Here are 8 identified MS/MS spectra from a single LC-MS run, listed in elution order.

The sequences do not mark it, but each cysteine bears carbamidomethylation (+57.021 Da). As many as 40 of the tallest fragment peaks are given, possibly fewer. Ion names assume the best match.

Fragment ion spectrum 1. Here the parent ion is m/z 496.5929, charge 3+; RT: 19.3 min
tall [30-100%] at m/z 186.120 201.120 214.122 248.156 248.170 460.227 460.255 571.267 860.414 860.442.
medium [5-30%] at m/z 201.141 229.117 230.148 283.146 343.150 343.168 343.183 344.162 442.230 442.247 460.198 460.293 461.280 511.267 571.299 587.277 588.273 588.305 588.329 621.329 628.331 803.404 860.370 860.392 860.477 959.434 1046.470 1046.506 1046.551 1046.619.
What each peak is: a2 201.120, y4 460.227, y8 860.414, y2 248.156, int. NV-CO 186.120, int. NV 214.122, y5-NH3 571.267, b2 229.117, y5 588.305, y10 1046.506, y7 803.404, int. SQQ 344.162, b3 343.168, y2-H2O 230.148, b4 442.230, b6 628.331, y12-H2O++ 621.329, b5-H2O 511.267
Candidate: DINVSVGSQQPDTK (prob. 0.99)
Calculated mass: 1486.7264 Da | Cleavages seen: 8 of 13 | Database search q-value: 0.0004

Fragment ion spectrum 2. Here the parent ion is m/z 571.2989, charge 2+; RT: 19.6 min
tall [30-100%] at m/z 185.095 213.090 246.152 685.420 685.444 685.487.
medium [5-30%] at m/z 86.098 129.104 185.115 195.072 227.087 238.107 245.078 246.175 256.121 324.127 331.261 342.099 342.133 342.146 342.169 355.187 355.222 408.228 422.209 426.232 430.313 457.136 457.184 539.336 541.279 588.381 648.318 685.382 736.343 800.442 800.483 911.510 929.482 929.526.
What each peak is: y7 685.420, a2 185.095, b2 213.090, b3-H2O 324.127, b3 342.133, y8 800.442, y9 929.482, y6 588.381, y9-H2O 911.510, y4 430.313, immonium L/I 86.098, y1-H2O 129.104, b2-H2O 195.072
Candidate: DPEDPSAVALK (prob. 0.99)
Calculated mass: 1140.5663 Da | Cleavages seen: 5 of 10 | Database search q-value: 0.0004

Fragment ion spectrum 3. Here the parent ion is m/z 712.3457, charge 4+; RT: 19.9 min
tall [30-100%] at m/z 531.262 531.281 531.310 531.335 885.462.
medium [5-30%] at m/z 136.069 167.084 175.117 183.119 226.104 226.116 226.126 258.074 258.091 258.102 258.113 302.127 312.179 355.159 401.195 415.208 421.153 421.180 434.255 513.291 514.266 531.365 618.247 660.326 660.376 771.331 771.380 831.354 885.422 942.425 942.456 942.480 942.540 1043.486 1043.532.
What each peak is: y5 531.281, y8 885.462, y6 660.326, y9 942.456, y10 1043.532, int. PCY 421.153, y7-NH3 771.380, y5-NH3 514.266, y1 175.117, b4 401.195, y5-H2O 513.291, int. PQE 355.159, int. PGA 226.116
Candidate: VTEAPCYPGAPSTEASGQTGPQEPTSAR (prob. 0.90)
Calculated mass: 2845.2825 Da | Cleavages seen: 7 of 27 | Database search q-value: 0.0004

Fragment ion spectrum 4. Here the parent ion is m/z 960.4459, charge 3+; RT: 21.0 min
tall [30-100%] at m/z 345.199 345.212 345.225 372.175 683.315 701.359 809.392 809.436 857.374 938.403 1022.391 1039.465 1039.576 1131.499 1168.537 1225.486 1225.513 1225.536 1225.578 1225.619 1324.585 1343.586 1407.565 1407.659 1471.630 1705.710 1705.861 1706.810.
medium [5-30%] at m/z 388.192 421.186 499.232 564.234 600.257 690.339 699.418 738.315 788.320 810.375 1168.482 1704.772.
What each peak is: y12 1225.513, y13 1324.585, y10 1039.465, b10 1022.391, y9 938.403, y8 809.392, y22++ 1131.499, y3-H2O 372.175, y14 1471.630, b8-H2O 788.320, b5-H2O 499.232, b6-H2O 600.257, y7 738.315, y11 1168.482
Candidate: ETASQTTSSEISSVM(+15.99)VGETEASSSSQDK (prob. 0.90)
Calculated mass: 2878.2510 Da | Cleavages seen: 10 of 27 | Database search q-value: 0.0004

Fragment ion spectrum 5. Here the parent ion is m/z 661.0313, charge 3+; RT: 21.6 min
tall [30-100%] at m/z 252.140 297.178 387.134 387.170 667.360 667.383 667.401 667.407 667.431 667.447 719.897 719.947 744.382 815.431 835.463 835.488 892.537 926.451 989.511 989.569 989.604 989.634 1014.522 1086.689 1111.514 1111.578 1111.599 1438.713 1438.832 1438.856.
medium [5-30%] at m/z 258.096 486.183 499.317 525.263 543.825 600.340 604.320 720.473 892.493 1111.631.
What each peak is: y16++ 719.897, y16 1438.832, y11 989.569, y7 667.383, int. GPP 252.140, y9 835.488, b6-H2O 525.263, y5 499.317, y10 892.493, y12++ 543.825
Candidate: TSGPLSPPTGPPGPAPAGPAVR (prob. 0.90)
Calculated mass: 1980.0429 Da | Cleavages seen: 7 of 21 | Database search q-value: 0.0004

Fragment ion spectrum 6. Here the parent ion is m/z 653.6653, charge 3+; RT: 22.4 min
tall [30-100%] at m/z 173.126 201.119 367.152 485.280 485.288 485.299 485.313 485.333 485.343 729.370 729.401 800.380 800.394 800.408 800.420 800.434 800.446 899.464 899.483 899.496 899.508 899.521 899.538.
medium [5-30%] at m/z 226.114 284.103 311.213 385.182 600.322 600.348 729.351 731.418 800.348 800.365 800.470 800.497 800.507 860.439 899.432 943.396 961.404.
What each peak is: a2 173.126, y5 485.313, y9 899.483, y8 800.420, y7 729.370, b2 201.119, y6 600.348, b9-H2O 943.396, b9 961.404
Candidate: SLESCPGETVVAEDPAGLK (prob. 0.90)
Calculated mass: 1957.9303 Da | Cleavages seen: 7 of 18 | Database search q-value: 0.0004

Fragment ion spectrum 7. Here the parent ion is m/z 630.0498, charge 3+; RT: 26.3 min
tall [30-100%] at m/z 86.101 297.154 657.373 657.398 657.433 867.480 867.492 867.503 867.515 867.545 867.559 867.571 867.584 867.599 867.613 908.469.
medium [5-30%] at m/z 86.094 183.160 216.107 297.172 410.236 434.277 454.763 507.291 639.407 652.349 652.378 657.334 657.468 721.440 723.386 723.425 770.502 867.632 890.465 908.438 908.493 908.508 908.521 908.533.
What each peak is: y8 867.515, y6 657.398, int. PAQ 297.154, b10-H2O 890.465, b8 723.386, b7 652.378, y7 770.502, y8++ 434.277, b10 908.493, y6-H2O 639.407, immonium L/I 86.094, int. PLPAQ 507.291
Candidate: SPVSPLAAQGIPLPAQLTK (prob. 0.90)
Calculated mass: 1887.0829 Da | Cleavages seen: 6 of 18 | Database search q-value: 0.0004

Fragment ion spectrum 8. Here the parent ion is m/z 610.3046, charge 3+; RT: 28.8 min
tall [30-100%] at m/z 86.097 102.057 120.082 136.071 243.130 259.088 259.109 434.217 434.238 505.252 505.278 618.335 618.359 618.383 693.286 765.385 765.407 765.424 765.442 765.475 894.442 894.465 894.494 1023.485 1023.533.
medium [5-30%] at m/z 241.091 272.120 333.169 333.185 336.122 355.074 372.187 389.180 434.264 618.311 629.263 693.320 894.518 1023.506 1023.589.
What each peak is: y5 505.252, y4 434.217, immonium L/I 86.097, y6 618.335, immonium F 120.082, immonium Y 136.071, b6 693.286, y8 894.465, b2 259.088, y7 765.407, a1 102.057, y3 333.169, y11++ 618.311, y9 1023.506, int. DGV 272.120
Candidate: EEYDGVIEEFLATGEK (prob. 0.99)
Calculated mass: 1827.8414 Da | Cleavages seen: 10 of 15 | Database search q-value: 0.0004

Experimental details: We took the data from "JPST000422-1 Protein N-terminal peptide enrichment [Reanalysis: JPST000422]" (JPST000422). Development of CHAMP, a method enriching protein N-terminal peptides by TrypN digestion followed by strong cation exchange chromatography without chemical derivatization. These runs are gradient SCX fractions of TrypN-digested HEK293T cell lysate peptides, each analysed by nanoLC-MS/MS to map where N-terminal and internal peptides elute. Sample details: run type: fraction series; organism: Homo sapiens; strain: HEK293T; material: cells; extract: TrypN digest, SCX salt gradient fractionation; fraction: SCX fraction 16. Digest: trypsin. Measured on Orbitrap Fusion Lumos.